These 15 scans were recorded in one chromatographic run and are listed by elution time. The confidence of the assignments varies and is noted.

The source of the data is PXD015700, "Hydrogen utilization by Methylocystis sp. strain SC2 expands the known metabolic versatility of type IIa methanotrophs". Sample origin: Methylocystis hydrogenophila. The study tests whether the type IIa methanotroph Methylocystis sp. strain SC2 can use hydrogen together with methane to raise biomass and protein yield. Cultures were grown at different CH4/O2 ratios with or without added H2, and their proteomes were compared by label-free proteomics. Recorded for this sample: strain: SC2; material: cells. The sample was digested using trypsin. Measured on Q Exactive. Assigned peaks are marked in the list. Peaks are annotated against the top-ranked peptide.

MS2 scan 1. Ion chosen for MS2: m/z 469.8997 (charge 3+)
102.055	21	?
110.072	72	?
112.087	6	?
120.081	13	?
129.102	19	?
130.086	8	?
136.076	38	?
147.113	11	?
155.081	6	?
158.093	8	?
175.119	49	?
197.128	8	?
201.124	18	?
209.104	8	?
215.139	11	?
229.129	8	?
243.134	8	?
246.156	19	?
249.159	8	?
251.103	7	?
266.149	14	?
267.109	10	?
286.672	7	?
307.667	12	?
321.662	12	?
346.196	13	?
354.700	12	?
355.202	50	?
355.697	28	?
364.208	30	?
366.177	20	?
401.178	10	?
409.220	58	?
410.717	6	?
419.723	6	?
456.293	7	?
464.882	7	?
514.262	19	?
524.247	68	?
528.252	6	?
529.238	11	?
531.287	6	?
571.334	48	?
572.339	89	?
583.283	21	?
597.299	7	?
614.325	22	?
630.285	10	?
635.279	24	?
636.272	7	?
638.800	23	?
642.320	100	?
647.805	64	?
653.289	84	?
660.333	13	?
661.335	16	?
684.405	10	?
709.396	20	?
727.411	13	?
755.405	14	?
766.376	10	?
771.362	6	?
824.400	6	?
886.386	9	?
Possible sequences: no confident match

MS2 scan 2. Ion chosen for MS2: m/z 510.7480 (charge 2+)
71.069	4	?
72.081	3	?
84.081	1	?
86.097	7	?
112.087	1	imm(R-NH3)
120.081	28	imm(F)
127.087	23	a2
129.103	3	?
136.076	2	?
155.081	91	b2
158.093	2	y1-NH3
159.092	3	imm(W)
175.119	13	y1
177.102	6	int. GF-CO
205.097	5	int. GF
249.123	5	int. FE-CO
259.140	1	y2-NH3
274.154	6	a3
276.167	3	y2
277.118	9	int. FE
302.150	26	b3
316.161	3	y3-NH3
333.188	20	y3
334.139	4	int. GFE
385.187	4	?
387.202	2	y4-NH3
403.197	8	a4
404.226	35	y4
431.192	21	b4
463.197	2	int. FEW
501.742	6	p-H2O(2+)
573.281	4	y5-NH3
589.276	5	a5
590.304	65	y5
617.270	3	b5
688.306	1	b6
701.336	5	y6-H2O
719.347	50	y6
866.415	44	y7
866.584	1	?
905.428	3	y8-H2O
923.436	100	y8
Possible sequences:
* PGFEWAGTR, firm, 99%
Mass error: -1.0 ppm

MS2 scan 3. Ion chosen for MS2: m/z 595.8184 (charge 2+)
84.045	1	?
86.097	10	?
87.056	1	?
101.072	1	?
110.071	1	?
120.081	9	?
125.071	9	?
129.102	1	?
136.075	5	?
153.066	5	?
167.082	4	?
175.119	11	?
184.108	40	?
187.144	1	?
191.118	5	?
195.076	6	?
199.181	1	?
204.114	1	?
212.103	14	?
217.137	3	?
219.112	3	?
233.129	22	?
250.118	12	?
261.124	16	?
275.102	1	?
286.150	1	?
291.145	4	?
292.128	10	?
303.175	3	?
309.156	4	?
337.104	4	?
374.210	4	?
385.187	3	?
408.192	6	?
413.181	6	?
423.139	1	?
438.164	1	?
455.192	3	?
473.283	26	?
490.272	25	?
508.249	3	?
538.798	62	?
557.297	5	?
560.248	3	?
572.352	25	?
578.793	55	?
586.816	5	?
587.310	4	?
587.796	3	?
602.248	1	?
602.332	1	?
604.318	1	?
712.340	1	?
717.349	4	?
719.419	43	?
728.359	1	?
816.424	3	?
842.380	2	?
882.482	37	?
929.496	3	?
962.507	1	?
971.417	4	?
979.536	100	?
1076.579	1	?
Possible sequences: none found

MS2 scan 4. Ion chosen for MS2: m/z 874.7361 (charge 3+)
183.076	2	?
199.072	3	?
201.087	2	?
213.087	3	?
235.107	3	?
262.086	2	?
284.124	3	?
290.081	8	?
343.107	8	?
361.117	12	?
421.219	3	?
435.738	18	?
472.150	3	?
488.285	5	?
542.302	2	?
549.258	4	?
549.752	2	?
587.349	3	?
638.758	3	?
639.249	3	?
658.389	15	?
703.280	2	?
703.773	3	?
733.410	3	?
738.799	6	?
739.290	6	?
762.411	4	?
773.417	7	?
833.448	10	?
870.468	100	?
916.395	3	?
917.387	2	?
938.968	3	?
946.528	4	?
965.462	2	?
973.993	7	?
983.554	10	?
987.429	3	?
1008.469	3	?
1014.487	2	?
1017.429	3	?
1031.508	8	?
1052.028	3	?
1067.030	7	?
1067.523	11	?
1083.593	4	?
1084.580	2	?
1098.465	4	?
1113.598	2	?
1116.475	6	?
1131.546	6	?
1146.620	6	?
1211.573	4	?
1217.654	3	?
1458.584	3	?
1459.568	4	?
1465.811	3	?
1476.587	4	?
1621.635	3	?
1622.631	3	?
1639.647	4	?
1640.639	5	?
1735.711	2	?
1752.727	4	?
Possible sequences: unassigned

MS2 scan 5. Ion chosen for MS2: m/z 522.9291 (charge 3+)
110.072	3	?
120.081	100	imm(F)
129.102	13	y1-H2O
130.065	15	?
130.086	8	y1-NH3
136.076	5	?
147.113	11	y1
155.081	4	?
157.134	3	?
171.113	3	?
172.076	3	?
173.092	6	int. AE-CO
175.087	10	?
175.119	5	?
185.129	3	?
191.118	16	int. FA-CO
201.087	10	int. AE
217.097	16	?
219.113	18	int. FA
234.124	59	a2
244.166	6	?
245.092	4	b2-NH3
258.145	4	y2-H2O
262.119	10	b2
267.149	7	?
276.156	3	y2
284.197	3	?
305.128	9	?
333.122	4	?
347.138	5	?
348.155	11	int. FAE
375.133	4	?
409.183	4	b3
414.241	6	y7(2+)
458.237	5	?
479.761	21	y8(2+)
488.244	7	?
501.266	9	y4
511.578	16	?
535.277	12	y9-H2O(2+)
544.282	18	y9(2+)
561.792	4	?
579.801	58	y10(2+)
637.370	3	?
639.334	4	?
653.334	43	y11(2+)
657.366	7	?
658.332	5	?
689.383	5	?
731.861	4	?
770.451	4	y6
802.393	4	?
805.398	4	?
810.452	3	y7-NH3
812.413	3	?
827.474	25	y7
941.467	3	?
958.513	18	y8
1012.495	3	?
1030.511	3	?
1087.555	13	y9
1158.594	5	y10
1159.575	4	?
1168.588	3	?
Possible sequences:
* NFFAEMGVR[Methyl]PQEK, tentative, 60%

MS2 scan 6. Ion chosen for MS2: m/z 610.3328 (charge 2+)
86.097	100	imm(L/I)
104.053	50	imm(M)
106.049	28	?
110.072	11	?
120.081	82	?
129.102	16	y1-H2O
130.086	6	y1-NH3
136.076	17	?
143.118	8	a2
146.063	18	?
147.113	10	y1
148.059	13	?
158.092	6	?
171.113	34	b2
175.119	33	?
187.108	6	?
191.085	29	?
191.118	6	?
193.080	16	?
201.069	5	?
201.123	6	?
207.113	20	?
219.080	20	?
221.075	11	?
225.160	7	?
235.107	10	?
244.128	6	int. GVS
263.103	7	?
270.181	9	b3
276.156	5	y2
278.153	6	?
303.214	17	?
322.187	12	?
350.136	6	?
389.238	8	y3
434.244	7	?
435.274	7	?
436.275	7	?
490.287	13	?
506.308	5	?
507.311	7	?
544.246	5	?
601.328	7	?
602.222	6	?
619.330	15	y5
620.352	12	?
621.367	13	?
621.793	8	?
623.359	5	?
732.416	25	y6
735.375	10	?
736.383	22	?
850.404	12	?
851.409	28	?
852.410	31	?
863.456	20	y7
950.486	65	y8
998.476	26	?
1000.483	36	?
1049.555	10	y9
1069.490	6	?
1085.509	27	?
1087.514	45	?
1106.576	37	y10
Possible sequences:
* IGVSMIE[Methyl]SLEK, speculative, 35%
* IGVSMIESLE[Methyl]K, speculative, 10%
The fragments leave the site open.

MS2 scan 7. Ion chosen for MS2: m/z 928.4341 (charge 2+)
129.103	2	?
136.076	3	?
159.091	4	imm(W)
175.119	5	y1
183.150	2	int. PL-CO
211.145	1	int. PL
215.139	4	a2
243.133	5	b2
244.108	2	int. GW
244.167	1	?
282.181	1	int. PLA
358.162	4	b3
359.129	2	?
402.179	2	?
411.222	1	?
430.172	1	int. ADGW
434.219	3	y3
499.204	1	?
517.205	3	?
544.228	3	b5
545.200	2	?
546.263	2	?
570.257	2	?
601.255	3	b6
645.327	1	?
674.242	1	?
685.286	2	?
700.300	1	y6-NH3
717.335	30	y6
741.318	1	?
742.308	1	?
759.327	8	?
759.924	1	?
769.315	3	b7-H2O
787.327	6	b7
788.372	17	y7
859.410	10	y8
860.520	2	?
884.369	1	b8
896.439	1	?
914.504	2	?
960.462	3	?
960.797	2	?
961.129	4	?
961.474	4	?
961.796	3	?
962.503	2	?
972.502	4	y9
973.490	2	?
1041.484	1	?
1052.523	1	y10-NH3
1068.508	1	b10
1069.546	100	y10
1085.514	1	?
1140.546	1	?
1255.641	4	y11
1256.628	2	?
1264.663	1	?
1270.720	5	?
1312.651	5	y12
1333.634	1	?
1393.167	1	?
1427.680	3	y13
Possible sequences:
* LEDADGWPLAAPGQ[Deamidated]MQR, good, 90%
* LEDADGWPLAAPGQMQ[Deamidated]R, speculative, 5%
The fragments leave the site open.
Mass error: -1.8 ppm | Protein: Alpha-2-macroglobulin family protein (F7D13_12445, A0ABX6EJY4)

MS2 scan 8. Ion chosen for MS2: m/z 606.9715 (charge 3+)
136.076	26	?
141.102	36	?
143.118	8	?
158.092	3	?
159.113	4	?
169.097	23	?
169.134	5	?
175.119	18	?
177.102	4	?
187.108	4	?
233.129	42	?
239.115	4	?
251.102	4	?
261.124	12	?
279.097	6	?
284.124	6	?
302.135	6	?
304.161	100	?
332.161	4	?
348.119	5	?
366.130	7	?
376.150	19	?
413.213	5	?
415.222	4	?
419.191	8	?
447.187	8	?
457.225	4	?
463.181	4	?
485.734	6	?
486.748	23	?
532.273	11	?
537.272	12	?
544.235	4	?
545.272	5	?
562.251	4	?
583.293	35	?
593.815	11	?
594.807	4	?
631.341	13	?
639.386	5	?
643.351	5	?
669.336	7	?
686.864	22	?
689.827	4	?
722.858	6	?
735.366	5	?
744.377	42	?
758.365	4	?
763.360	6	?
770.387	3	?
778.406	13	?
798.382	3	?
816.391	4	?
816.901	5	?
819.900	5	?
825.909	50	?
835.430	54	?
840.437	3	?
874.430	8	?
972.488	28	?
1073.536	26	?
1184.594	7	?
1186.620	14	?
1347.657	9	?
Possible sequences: no confident match

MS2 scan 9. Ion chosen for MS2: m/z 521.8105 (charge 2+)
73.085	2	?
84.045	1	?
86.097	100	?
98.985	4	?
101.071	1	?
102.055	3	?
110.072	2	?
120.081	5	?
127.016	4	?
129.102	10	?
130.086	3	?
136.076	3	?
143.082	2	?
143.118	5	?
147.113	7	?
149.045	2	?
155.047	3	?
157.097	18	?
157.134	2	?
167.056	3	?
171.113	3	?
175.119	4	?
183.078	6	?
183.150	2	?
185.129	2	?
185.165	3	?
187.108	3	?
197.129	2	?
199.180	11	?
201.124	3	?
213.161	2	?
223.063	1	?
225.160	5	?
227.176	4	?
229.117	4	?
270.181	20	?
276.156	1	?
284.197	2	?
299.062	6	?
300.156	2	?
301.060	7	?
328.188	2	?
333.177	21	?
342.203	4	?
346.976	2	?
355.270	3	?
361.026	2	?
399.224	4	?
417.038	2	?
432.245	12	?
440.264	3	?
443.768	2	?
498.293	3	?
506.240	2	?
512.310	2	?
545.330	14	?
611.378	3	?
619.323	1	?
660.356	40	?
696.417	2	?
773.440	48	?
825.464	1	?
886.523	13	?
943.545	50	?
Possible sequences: unidentified

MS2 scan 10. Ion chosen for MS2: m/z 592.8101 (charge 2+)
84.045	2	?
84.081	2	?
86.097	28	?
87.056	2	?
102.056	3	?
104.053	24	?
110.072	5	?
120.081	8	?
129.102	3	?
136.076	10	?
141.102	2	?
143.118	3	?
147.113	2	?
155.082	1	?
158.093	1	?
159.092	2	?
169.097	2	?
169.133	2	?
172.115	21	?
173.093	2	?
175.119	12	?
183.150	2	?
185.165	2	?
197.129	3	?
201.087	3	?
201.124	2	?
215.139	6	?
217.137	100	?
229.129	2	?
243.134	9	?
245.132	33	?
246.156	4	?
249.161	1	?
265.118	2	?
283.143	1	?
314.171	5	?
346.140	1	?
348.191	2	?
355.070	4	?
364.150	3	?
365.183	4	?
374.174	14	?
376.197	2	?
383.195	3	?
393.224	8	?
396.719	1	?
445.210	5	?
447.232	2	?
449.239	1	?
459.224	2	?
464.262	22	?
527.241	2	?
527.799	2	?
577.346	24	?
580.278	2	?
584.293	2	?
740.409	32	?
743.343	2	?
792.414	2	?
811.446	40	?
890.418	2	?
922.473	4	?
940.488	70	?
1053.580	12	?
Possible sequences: none found

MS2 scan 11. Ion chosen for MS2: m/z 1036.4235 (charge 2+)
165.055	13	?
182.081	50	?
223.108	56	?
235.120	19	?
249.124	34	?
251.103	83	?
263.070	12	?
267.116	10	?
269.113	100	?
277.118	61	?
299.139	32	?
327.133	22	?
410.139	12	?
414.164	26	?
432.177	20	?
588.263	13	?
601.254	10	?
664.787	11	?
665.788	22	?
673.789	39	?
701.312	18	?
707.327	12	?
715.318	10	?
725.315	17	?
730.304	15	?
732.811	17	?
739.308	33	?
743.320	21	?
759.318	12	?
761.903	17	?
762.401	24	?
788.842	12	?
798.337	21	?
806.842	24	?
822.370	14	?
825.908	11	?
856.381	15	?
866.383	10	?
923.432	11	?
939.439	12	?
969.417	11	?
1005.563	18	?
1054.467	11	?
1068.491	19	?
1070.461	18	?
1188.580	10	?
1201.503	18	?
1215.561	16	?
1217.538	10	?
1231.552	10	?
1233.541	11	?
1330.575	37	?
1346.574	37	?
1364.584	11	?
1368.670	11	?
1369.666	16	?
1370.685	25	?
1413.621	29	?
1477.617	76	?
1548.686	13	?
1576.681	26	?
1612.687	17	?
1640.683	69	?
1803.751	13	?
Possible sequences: not identified

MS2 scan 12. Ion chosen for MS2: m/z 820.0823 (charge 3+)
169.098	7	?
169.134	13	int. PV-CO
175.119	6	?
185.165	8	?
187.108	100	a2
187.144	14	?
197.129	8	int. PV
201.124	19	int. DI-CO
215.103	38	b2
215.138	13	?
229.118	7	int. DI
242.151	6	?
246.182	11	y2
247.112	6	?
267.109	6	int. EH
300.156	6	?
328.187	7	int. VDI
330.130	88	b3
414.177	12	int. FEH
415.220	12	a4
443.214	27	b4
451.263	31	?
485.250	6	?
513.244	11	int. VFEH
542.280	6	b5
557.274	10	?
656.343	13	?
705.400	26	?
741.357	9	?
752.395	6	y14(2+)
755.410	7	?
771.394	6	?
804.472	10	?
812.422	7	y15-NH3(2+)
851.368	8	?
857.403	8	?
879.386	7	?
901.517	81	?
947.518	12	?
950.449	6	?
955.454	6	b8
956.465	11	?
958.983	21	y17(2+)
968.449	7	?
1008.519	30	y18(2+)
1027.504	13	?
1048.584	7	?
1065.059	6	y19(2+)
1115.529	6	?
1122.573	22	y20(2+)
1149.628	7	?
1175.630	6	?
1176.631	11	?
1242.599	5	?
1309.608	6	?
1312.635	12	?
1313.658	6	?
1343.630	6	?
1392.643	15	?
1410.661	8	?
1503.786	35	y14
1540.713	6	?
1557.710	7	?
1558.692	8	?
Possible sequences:
* DVDIVFEHPGEQTFPVSCLVVK, good, 90%
Mass error: +0.0 ppm | Protein: Crotonyl-CoA carboxylase/reductase (ccrA, A0ABX6EJE4)

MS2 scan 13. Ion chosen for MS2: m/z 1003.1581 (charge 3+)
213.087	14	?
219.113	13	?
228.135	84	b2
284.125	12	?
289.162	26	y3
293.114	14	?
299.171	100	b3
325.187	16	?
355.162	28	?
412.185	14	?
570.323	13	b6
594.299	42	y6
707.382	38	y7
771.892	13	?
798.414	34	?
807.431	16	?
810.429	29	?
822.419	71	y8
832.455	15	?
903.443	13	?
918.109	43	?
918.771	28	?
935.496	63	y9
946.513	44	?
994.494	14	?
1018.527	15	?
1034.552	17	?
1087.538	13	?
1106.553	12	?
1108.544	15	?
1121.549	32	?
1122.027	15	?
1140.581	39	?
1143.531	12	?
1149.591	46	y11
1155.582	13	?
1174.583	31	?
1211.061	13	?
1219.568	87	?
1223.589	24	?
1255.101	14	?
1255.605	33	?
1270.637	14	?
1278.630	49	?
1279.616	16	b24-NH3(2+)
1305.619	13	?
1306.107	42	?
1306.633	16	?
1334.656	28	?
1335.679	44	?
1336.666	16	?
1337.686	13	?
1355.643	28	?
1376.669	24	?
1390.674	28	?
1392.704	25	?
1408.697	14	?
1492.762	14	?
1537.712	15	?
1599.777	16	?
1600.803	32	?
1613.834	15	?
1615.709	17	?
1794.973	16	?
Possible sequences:
* NIAVTAPYMHDGSVATLDDVIDIYAAGGR at M+2, good, 90%

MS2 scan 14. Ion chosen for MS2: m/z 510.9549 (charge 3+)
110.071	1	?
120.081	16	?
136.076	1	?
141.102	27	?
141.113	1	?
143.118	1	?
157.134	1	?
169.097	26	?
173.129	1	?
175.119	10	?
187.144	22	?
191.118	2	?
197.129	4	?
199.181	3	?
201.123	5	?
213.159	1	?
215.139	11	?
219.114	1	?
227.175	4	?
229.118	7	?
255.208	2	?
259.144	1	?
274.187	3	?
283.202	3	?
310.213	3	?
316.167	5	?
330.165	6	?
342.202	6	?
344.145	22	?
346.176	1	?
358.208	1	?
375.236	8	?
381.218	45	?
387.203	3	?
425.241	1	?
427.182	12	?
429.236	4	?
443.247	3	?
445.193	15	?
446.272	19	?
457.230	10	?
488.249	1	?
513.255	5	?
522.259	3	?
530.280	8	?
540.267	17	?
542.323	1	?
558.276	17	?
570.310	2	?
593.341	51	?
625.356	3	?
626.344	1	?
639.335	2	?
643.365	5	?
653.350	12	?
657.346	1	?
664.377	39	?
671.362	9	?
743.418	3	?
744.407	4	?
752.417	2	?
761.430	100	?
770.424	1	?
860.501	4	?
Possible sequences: none found

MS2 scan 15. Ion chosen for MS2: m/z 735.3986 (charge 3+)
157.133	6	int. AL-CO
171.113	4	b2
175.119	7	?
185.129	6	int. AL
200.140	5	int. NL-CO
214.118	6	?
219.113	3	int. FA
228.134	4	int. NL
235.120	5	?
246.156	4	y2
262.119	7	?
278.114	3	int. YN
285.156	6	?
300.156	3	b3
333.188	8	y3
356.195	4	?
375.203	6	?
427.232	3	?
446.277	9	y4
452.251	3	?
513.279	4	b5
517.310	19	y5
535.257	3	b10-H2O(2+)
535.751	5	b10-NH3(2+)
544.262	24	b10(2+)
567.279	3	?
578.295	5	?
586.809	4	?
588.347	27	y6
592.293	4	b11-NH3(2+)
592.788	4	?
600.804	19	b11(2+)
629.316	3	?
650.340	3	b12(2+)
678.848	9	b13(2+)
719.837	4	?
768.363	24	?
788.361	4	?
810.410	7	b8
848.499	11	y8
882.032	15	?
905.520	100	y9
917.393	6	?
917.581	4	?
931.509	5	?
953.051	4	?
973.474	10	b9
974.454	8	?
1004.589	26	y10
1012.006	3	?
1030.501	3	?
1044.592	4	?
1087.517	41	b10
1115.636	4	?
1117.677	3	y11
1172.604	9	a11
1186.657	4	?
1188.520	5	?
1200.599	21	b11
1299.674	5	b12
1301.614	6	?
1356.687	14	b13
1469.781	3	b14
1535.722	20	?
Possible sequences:
* GLEGRPEAYNLVGIFAALSGR[Methyl], fair, 65%